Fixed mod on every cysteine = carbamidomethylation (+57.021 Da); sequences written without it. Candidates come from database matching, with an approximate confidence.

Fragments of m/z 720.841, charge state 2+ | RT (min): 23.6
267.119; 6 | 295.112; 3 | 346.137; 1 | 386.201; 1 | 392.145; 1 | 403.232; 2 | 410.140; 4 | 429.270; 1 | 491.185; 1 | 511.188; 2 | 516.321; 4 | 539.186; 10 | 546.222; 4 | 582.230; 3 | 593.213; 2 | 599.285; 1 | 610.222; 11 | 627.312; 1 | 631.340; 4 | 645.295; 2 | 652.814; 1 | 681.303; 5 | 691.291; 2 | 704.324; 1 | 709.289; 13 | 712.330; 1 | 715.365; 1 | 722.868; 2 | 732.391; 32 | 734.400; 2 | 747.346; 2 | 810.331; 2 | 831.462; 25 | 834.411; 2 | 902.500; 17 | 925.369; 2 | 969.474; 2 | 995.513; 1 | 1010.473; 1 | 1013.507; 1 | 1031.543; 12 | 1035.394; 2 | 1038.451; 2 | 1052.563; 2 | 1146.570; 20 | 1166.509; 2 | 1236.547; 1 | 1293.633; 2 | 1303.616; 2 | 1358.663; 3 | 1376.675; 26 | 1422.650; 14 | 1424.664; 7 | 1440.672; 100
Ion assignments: 267.119 a2; 295.112 b2; 386.201 y4-NH3; 392.145 int FDE; 403.232 y4; 410.140 b3; 511.188 a4; 516.321 y5; 539.186 b4; 546.222 b5-CH4SO; 582.230 a5; 610.222 b5; 631.340 y6; 645.295 b6-CH4SO; 709.289 b6; 712.330 parent-NH3²⁺; 715.365 y7-NH3; 732.391 y7; 810.331 b7; 831.462 y8; 902.500 y9; 925.369 b8; 1031.543 y10; 1038.451 b9; 1146.570 y11; 1166.509 b10; 1293.633 y12; 1440.672 parent
Leading candidate: M(ox)FDEAVTDLQAGK (high, 99%)
Modified residues: oxidation on M1; Molecular formula: C61H97N15O23S; Calculated mass: 1439.6602 Da; Matched intensity: 77%; Bonds covered: 10 of 12; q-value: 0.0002; Measured neutral mass: 1439.667 Da; Order taken from the database: A11-K13

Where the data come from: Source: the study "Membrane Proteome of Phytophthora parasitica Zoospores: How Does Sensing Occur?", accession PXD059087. Taxonomy: Phytophthora nicotianae. The sample: material: zoospore flagella membrane fraction; time: zoospore stage; medium: V8 liquid medium, then 2% water agar for 7 days, zoospores released in water; extract: membrane-enriched (Mem-PER), SDS-PAGE gel band in-gel tryptic digest. Peptides were produced with trypsin as the protease. Data were collected on timsTOF Pro.